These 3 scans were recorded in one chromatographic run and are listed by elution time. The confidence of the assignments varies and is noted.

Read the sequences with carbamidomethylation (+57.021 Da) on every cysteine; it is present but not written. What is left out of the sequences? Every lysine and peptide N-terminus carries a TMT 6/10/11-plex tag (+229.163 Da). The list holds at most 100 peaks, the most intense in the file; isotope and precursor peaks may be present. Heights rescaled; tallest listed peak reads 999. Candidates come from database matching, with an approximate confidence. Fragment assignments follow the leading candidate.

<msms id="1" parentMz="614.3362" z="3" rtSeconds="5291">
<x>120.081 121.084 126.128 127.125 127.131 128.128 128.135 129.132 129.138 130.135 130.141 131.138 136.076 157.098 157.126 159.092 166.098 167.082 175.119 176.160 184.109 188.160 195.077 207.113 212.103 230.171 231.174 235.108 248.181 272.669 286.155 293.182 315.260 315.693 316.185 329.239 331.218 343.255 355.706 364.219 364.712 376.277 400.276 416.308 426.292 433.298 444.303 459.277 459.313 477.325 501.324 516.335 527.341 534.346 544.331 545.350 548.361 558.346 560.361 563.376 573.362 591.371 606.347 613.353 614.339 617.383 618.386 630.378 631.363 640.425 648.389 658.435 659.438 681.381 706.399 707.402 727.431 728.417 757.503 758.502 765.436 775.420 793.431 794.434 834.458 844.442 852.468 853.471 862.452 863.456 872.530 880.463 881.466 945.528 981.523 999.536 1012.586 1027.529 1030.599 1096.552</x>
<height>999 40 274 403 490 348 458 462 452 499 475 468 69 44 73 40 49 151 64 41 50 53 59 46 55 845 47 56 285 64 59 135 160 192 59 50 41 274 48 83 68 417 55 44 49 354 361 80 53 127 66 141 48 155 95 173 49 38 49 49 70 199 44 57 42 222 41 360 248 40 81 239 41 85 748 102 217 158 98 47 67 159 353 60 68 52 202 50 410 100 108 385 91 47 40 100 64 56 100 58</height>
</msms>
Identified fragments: nothing assigned
Suggested sequence: not identified

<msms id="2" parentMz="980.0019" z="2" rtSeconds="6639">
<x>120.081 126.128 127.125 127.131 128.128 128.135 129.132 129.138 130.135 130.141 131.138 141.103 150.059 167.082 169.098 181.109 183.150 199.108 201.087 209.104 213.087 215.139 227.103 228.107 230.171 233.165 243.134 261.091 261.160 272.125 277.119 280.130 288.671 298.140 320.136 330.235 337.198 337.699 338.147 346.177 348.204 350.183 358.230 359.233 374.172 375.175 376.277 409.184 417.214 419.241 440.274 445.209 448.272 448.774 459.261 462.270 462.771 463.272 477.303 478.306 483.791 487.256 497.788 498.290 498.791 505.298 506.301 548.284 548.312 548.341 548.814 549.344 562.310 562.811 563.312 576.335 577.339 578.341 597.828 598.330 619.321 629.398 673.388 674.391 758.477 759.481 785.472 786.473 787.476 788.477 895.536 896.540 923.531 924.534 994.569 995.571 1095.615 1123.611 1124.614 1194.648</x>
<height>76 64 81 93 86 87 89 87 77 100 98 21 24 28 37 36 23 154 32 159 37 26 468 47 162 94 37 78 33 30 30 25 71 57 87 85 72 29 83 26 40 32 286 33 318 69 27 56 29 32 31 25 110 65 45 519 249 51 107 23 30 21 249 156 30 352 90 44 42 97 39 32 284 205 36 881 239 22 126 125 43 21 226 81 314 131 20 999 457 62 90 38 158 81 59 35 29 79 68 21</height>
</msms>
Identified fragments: 120.081 -> imm. F; 126.128 -> tag reporter; 127.125 -> tag reporter; 127.131 -> tag reporter; 128.128 -> tag reporter; 128.135 -> tag reporter; 129.132 -> tag reporter; 129.138 -> tag reporter; 130.135 -> tag reporter; 130.141 -> tag reporter; 131.138 -> tag reporter; 141.103 -> AP-CO internal; 150.059 -> y1; 169.098 -> AP internal; 181.109 -> HA-CO internal; 199.108 -> PE-CO internal; 201.087 -> AE internal; 209.104 -> HA internal; 215.139 -> IE-CO internal; 227.103 -> PE internal; 228.107 -> PE internal isotope; 230.171 -> tag ion; 233.165 -> FI-CO internal; 243.134 -> IE internal; 261.091 -> y2-H2O; 261.160 -> FI internal; 272.125 -> AEA internal; 277.119 -> EF internal; 280.130 -> EAP-H2O internal; 298.140 -> EAP internal; 320.136 -> HAE-H2O internal; 330.235 -> a1; 338.147 -> HAE internal; 348.204 -> PIH internal; 358.230 -> b1; 359.233 -> b1 isotope; 374.172 -> y3-H2O; 375.175 -> y3-H2O isotope; 409.184 -> HAEA internal; 419.241 -> APIH internal; 445.209 -> APEF internal; 477.303 -> a2; 478.306 -> a2 isotope; 487.256 -> PEFI internal; 497.788 -> b7++; 498.290 -> b7++ isotope; 498.791 -> b7++ 2nd isotope; 505.298 -> b2; 506.301 -> b2 isotope; 548.284 -> PIHAE internal; 548.341 -> a3; 549.344 -> a3 isotope; 562.310 -> b8++; 562.811 -> b8++ isotope; 563.312 -> b8++ 2nd isotope; 576.335 -> b3; 577.339 -> b3 isotope; 578.341 -> b3 2nd isotope; 597.828 -> b9++; 598.330 -> b9++ isotope; 619.321 -> PIHAEA internal; 673.388 -> b4; 674.391 -> b4 isotope; 758.477 -> a5; 759.481 -> a5 isotope; 786.473 -> b5; 787.476 -> b5 isotope; 788.477 -> b5 2nd isotope; 895.536 -> a6; 896.540 -> a6 isotope; 923.531 -> b6; 924.534 -> b6 isotope; 994.569 -> b7; 995.571 -> b7 isotope; 1095.615 -> a8; 1123.611 -> b8; 1124.614 -> b8 isotope; 1194.648 -> b9
Suggested sequence: QFAPIHAEAPEFIEM (99%)
PTMs: only the fixed ones

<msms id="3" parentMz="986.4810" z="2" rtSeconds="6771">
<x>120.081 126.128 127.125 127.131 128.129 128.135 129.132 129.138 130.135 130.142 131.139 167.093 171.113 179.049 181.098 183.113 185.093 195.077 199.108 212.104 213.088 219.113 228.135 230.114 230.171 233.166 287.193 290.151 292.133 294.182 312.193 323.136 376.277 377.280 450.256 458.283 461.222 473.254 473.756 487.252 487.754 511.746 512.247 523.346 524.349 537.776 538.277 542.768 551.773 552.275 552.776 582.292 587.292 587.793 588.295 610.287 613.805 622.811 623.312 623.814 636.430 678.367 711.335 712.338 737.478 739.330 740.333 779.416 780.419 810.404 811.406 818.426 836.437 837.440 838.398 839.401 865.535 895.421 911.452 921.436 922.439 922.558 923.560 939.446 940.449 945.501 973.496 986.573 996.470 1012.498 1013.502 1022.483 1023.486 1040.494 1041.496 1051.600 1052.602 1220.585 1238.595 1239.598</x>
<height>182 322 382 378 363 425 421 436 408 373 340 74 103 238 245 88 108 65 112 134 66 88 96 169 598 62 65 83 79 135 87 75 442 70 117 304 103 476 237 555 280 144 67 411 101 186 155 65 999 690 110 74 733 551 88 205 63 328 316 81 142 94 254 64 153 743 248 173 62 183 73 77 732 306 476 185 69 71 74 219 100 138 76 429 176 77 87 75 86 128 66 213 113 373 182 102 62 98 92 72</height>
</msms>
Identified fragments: 120.081 -> imm. F; 126.128 -> tag reporter; 127.125 -> tag reporter; 127.131 -> tag reporter; 128.129 -> tag reporter; 128.135 -> tag reporter; 129.132 -> tag reporter; 129.138 -> tag reporter; 130.135 -> tag reporter; 130.142 -> tag reporter; 131.139 -> tag reporter; 179.049 -> y1; 230.171 -> tag ion; 290.151 -> AAF internal; 292.133 -> y2; 458.283 -> b2; 542.768 -> b8-H2O++; 551.773 -> b8++; 552.275 -> b8++ isotope; 552.776 -> b8++ 2nd isotope; 587.292 -> b9++; 587.793 -> b9++ isotope; 588.295 -> b9++ 2nd isotope; 613.805 -> b10-H2O++; 622.811 -> b10++; 623.312 -> b10++ isotope; 623.814 -> b10++ 2nd isotope; 678.367 -> b4; 779.416 -> b5; 780.419 -> b5 isotope; 818.426 -> b6-H2O; 836.437 -> b6; 837.440 -> b6 isotope; 945.501 -> a7; 973.496 -> b7
Suggested sequence: IDYGTGHEAAFAAFLC (99%)
PTMs: only the fixed ones

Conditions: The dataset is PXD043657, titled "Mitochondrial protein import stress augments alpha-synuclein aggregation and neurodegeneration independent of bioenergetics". The sample was prepared from Mus musculus. The sample: material: spinal cord, Triton X-100 insoluble fraction; extract: 0.5% Triton X-100 insoluble fraction. The digesting enzyme was trypsin. The peptides were measured on Orbitrap Fusion Lumos.